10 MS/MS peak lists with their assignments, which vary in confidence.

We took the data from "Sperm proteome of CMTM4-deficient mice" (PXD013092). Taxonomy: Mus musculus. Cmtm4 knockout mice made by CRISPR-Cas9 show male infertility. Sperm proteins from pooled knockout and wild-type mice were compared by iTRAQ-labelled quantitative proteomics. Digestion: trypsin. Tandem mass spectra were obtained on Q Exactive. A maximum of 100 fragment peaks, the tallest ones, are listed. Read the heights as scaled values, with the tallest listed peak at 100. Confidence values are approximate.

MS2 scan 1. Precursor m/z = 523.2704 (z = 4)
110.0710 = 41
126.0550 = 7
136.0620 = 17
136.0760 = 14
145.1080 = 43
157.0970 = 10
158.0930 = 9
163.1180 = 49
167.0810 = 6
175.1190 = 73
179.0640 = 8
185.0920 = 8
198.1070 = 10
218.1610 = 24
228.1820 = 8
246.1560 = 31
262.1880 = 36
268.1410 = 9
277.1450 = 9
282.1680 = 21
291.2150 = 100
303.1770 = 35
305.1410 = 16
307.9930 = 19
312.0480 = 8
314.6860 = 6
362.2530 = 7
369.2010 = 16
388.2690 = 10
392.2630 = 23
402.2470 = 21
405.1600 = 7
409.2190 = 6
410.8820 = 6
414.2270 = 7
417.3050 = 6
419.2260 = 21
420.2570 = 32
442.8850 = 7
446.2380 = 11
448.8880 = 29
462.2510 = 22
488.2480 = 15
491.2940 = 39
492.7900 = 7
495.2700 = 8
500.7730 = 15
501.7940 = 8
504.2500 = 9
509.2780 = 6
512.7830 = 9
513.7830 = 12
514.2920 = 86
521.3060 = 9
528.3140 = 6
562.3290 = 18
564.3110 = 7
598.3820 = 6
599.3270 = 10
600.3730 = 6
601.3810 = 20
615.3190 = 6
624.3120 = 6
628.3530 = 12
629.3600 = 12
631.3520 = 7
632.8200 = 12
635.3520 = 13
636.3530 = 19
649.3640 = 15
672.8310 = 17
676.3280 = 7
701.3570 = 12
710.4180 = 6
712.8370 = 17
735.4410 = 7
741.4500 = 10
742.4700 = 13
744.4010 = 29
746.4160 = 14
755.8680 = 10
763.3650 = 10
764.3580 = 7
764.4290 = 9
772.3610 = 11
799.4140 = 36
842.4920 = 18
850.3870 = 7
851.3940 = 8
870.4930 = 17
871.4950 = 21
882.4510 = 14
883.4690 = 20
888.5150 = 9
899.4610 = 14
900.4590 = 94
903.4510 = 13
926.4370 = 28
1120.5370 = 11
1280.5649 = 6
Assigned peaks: 291.2150: y1 | 420.2570: y2 | 491.2940: y3 | 562.3290: y4 | 649.3640: y5 | 746.4160: y6 | 282.1680: b1 | 419.2260: b2 | 509.2780: b6++ | 615.3190: b8++ | 672.8310: b9++ | 448.8880: b9+++ | 402.2470: y2-H2O | 631.3520: y5-H2O | 712.8370: b10-NH3++ | 755.8680: b11-H2O++ | 599.3270: int. PDK[iTRAQ4plex]N | 110.0710: immonium H | 145.1080: tag ion
Top hit: [iTRAQ4plex]-HHPDK[iTRAQ4plex]NPDDPSAAEK[iTRAQ4plex] [99%]
Matched intensity: 27%
Protein match: DnaJ homolog subfamily C member 5B (Dnajc5b, Q9CQ94)

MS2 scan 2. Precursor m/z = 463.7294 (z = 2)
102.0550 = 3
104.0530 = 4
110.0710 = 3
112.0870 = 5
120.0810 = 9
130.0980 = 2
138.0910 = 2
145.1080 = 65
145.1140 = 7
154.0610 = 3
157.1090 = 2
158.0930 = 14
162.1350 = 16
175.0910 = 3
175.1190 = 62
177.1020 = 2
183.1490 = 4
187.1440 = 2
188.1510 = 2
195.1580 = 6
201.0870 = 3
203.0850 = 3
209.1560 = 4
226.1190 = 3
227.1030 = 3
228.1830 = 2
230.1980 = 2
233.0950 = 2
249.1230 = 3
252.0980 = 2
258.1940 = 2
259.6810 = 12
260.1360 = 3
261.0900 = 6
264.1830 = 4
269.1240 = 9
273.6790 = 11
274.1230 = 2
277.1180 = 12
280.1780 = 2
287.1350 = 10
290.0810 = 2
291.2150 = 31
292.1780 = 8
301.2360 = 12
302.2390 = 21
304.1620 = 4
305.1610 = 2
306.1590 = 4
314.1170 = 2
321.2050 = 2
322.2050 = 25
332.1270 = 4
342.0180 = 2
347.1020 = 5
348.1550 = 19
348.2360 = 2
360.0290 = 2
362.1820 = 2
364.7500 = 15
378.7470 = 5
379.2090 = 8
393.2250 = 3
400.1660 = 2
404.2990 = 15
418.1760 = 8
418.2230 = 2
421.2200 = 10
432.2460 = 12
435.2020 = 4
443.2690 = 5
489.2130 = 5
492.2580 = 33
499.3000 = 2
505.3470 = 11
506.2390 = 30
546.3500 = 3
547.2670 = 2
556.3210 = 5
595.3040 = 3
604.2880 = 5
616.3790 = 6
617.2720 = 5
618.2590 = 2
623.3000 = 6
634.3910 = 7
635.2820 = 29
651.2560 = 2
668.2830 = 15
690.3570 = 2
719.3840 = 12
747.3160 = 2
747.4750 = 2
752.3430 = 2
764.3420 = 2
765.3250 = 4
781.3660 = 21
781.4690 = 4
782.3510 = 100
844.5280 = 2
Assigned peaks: none
Top hit: unknown

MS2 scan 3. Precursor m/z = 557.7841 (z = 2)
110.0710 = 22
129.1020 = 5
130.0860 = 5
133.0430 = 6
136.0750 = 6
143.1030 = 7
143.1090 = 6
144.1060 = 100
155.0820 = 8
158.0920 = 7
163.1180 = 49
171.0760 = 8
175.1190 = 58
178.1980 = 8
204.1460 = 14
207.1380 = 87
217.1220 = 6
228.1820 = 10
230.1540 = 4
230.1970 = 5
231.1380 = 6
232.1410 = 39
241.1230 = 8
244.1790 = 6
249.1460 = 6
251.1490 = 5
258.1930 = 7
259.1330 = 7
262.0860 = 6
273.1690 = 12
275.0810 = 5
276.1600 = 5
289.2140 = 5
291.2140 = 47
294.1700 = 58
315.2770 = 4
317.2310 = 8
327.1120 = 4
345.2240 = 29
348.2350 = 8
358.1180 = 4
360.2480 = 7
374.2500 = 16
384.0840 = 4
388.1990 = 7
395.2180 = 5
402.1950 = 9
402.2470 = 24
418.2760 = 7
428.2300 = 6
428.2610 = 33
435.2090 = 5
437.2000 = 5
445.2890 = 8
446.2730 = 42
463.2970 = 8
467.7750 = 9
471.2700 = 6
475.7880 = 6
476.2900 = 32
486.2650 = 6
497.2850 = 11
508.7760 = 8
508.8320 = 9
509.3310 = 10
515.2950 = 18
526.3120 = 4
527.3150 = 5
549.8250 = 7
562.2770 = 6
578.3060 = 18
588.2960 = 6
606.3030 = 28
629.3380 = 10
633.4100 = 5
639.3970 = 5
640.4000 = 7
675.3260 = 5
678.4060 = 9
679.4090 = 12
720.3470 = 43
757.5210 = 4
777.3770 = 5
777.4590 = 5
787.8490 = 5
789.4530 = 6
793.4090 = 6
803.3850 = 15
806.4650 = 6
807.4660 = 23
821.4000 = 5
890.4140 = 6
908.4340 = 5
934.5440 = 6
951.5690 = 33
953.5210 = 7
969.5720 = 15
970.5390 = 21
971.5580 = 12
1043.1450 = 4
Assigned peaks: none
Top hit: unassigned

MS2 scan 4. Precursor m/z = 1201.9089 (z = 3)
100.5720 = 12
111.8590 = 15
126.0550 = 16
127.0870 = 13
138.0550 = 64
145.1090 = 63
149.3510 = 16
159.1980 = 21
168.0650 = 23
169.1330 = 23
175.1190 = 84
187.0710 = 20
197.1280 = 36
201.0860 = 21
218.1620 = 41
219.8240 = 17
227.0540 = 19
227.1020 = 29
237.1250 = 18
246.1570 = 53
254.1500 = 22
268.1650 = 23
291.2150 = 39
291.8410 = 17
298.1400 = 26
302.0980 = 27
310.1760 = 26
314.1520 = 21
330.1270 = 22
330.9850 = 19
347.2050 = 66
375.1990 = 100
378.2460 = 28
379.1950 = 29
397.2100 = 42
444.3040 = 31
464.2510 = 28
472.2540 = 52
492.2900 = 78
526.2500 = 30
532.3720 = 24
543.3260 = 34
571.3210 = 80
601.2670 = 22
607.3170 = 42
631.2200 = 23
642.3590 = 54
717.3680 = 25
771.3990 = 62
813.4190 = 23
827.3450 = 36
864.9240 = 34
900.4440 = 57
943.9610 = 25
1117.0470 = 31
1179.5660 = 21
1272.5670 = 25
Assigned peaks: none
Top hit: no peptide assigned

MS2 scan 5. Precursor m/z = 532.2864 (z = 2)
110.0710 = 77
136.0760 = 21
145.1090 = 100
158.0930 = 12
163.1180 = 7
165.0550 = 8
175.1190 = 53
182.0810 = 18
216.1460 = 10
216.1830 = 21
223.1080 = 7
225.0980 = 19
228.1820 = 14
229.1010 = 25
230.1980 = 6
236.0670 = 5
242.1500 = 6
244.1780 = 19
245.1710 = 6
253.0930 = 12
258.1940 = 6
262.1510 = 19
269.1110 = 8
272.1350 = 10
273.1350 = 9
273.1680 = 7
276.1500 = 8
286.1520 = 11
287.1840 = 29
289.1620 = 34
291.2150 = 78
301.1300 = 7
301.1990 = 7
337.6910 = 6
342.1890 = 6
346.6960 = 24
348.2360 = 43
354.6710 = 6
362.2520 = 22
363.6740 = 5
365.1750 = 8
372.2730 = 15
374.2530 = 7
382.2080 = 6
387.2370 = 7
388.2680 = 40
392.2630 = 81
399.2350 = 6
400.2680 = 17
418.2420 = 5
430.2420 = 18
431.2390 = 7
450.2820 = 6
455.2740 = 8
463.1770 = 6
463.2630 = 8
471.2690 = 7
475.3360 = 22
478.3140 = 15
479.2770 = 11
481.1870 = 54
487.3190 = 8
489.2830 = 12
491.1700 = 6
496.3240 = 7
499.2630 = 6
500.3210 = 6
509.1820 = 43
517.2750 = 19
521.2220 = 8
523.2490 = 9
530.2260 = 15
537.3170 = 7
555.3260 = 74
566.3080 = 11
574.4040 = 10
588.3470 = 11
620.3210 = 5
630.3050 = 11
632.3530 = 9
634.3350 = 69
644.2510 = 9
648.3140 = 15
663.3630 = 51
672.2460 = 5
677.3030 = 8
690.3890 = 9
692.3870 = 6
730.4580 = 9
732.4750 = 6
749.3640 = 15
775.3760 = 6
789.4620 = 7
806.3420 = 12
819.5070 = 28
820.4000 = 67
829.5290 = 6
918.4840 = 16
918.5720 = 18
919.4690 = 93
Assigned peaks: 175.1190: y1 | 749.3640: y6 | 258.1940: b1 | 517.2750: b4 | 158.0930: y1-NH3 | 286.1520: y2-NH3 | 499.2630: b4-H2O | 230.1980: a1 | 374.2530: a3 | 145.1090: tag ion
Top hit: [iTRAQ4plex]-LGSDLMQR [40%]; [iTRAQ4plex]-LGDSLMQR [15%]; [iTRAQ4plex]-VSTMAPASR [5%]

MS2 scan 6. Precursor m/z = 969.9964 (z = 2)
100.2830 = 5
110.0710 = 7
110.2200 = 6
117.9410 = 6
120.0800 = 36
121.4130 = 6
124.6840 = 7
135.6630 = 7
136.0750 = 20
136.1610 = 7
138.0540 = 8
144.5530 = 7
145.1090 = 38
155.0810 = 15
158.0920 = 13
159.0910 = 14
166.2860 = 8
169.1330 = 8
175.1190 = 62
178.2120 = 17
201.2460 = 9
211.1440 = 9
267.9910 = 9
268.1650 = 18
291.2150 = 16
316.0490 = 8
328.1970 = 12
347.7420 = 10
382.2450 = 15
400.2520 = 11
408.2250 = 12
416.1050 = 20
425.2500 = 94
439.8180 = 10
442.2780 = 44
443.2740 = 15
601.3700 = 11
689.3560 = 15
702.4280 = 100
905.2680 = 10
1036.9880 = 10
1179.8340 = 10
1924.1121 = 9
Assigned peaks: none
Top hit: none found

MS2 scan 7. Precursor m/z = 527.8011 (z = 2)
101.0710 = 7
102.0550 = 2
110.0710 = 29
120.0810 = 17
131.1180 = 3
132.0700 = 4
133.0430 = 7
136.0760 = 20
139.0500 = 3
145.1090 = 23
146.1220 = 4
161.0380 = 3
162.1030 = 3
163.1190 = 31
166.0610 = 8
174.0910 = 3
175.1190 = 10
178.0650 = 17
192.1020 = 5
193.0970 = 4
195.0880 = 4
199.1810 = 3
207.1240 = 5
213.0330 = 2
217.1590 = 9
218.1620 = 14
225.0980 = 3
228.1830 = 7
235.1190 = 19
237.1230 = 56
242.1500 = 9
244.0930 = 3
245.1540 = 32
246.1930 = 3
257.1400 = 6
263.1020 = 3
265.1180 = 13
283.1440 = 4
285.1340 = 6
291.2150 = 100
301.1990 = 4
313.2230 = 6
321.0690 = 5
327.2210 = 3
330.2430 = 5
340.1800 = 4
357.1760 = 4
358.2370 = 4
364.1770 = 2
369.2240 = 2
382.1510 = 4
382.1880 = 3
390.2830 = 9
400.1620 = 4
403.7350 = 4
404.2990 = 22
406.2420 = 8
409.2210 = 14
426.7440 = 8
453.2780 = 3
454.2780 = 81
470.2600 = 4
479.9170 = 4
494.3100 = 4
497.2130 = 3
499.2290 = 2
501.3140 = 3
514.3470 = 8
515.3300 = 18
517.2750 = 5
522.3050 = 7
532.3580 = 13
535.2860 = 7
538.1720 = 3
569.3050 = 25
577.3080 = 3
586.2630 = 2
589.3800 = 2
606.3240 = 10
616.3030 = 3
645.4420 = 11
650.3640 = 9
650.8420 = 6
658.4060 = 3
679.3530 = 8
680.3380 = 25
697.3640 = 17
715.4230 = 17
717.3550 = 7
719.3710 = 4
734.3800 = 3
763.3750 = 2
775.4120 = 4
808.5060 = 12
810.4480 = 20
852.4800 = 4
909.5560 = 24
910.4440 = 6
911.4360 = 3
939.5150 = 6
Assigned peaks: none
Top hit: no confident match

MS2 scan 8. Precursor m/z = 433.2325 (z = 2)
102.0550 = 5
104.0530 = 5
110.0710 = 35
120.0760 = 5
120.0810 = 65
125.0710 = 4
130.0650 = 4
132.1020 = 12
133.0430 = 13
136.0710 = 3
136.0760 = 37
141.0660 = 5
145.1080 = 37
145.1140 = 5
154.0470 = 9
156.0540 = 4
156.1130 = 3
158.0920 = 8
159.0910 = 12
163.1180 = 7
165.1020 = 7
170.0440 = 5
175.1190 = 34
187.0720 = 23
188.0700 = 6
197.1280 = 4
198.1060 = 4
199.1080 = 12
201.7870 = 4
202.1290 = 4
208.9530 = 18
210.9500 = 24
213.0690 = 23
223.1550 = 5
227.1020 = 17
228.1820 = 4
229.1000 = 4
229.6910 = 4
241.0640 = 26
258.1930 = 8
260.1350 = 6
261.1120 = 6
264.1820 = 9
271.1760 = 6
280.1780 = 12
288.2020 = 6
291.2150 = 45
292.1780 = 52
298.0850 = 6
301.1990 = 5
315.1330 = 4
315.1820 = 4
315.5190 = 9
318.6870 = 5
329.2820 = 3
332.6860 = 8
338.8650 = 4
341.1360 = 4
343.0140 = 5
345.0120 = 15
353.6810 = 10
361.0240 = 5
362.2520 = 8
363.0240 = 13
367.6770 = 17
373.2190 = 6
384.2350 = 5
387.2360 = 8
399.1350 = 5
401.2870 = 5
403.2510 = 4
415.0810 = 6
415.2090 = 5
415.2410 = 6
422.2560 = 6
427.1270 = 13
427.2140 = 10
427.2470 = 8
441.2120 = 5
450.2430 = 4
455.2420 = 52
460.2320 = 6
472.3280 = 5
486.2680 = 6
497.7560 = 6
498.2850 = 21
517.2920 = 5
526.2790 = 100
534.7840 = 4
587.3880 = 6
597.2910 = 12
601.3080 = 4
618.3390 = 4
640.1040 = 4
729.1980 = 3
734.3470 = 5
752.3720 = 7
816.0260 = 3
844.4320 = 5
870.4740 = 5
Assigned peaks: none
Top hit: none found

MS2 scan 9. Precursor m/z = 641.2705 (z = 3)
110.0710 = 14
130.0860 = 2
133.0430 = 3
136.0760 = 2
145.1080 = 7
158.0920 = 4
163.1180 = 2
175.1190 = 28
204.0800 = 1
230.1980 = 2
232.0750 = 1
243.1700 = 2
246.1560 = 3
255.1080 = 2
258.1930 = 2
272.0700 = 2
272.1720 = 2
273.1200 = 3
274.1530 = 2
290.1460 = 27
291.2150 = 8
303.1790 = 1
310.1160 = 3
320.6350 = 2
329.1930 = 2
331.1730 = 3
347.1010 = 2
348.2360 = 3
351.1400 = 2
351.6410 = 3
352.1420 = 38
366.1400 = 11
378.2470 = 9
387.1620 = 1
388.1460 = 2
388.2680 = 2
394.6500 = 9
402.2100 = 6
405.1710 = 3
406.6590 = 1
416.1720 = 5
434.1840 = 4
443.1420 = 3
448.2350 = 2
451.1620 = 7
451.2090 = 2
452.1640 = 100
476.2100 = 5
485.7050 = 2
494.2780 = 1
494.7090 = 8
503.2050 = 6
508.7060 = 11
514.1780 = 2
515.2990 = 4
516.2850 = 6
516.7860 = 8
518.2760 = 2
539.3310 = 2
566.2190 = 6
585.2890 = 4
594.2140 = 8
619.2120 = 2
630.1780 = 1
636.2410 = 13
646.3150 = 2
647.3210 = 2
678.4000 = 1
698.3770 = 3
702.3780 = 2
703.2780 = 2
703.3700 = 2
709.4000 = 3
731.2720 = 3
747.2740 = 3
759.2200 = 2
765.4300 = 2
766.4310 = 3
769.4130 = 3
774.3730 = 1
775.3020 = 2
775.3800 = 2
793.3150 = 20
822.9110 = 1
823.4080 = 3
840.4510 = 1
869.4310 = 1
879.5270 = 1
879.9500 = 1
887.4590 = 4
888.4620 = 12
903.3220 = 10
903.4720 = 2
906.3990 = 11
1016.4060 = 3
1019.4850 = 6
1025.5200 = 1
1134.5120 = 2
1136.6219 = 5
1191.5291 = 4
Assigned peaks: none
Top hit: not identified

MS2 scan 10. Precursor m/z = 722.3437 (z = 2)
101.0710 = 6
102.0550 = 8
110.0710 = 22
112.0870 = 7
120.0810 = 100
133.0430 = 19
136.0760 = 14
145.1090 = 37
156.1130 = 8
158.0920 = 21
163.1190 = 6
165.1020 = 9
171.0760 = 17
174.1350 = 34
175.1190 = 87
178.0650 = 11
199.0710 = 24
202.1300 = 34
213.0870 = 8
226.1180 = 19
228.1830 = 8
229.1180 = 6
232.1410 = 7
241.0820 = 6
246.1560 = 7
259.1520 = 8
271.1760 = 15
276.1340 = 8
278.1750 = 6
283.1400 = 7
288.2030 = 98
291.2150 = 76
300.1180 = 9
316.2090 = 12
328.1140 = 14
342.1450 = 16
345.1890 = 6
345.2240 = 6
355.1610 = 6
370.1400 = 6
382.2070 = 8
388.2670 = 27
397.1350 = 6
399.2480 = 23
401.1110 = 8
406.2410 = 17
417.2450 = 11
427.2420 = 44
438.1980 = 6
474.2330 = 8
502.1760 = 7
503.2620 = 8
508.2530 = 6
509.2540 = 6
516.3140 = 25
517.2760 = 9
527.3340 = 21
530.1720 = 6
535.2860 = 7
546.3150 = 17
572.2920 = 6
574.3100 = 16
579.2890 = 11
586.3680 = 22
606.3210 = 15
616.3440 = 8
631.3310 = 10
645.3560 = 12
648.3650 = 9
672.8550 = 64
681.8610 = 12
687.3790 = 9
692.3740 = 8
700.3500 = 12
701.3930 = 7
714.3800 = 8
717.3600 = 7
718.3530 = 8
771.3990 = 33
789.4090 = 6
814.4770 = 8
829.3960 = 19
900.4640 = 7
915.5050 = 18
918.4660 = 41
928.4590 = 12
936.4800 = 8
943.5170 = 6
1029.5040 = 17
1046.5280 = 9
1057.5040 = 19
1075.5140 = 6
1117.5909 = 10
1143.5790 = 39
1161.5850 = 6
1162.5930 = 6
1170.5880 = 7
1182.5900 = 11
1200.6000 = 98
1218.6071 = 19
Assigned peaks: none
Top hit: none found